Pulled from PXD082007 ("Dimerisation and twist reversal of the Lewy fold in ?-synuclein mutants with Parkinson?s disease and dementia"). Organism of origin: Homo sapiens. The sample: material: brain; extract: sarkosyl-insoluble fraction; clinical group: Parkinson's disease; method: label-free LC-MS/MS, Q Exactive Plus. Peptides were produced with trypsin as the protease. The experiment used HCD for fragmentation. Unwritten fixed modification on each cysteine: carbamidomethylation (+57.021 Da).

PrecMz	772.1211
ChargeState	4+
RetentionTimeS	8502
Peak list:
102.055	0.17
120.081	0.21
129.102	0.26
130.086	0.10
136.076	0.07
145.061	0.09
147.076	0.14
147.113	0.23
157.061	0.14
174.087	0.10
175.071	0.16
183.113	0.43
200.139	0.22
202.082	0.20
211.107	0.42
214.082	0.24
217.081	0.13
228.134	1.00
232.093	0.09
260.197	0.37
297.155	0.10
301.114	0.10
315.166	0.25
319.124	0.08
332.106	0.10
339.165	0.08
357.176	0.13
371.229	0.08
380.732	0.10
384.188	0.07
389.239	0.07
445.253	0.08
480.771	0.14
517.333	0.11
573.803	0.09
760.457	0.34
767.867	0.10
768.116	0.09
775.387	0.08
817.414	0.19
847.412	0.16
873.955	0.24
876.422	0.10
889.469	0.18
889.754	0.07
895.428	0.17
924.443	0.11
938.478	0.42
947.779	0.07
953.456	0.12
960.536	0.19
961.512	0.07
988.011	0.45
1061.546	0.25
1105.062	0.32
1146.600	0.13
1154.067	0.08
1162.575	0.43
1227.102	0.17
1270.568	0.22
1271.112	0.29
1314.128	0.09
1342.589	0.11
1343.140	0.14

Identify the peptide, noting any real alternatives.
LNSSGSSEDSFVEIRMAEGEAEGSVKEIK
Reliability: near certain

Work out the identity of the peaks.
102.055,imm E
120.081,imm F
129.102,y1-H2O
130.086,y1-NH3
145.061,internal-SG
147.076,internal-SS-CO
147.113,y1
157.061,internal-SS-H2O
174.087,internal-NS-CO
175.071,internal-SS
200.139,a2
202.082,internal-NS
211.107,b2-NH3
214.082,internal-SSG-H2O
217.081,internal-SE
228.134,b2
232.093,internal-SSG
260.197,y2
297.155,b3-H2O
315.166,b3
319.124,internal-SSGS
332.106,internal-SED
371.229,y3-H2O
380.732,y7^2+
384.188,b4-H2O
389.239,y3
445.253,y8^2+
480.771,y9^2+
517.333,y4
573.803,y11^2+
760.457,y7
767.867,p-NH3^4+
768.116,p-NH3^4+ iso1
775.387,y21^3+
817.414,y15^2+
847.412,y23^3+
873.955,y16^2+
876.422,y24^3+
895.428,y25^3+
924.443,y26^3+
938.478,y17^2+
953.456,y27^3+
960.536,y9
988.011,y18^2+
1061.546,y19^2+
1105.062,y20^2+
1146.600,y11
1154.067,y21-NH3^2+
1162.575,y21^2+
1227.102,y22^2+
1314.128,y24^2+